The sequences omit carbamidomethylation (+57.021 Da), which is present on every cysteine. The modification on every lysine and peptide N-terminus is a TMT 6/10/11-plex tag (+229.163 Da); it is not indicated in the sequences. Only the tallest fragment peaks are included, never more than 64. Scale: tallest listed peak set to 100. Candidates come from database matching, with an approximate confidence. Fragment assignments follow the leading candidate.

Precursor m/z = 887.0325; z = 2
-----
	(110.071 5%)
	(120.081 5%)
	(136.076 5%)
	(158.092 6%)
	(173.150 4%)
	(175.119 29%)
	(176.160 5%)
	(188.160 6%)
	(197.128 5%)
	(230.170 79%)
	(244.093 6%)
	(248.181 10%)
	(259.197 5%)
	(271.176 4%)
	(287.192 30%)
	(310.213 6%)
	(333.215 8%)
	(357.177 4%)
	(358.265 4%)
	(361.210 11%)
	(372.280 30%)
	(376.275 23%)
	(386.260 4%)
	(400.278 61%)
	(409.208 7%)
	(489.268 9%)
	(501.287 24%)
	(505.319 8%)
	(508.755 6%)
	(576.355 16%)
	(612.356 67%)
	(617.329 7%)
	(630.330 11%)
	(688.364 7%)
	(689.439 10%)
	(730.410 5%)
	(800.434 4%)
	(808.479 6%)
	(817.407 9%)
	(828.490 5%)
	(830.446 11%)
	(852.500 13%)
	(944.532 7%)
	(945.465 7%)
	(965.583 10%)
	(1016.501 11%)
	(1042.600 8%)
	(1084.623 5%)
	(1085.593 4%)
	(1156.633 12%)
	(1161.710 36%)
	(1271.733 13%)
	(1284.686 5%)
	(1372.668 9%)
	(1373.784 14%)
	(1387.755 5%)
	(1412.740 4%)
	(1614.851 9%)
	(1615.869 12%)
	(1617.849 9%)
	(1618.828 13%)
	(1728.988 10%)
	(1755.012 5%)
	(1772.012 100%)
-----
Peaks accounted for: 136.08 immonium Y, 230.17 intact tag, 259.20 a1, 287.19 b1, 310.21 internal-PVL, 358.27 y1-H2O, 372.28 a2, 376.28 y1, 400.28 b2, 409.21 internal-PDPV, 505.32 y2, 576.36 y3, 612.36 b4, 689.44 y4, 808.48 b6, 852.50 y5, 965.58 y6, 1084.62 b8, 1161.71 y8, 1373.78 y10
Possible peptides:
- GLPDPVLYLAEK - near certain
Modifications: only the fixed ones
Theoretical neutral mass: 1772.0490 Da
Mass error: +0.8 ppm
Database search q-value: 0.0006
Precursor neutral mass: 1772.050 Da
Order not shown by the fragments: P3-D4, P5-V6

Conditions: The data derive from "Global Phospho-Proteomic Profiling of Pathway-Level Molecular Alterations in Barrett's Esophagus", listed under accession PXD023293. Origin (species): Homo sapiens. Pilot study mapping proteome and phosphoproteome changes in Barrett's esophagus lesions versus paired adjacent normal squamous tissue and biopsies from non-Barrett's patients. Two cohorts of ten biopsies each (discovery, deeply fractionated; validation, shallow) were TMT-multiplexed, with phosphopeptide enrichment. Sample details: material: esophageal biopsy; multiplexed: Barrett's esophagus, paired adjacent normal and non-Barrett's control biopsies. Proteolysis: trypsin. Analysis was carried out on Q Exactive HF-X. Fragments with a clear isotope pattern were recalculated as singly charged ions.